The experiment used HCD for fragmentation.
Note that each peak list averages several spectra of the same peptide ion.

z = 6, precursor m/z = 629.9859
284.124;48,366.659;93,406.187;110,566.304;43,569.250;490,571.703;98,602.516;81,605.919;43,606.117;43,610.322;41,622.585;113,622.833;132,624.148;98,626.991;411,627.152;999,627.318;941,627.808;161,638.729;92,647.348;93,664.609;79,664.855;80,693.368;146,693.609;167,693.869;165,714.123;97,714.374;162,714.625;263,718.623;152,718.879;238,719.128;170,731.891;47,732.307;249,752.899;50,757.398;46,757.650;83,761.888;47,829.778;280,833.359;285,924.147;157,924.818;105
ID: DRLTISKDTSKNQVVLKVTNMDPADTATYYC(+57.02)AR (prob. 60%)
Peak annotations:
406.187: y3
569.250: y4
732.307: y5
366.659: y5++
833.359: y6
829.778: b22+++
924.147: b25+++
627.152: precursor-NH3^6
284.124: int(DPA)
627.318: precursor-NH3^6 13C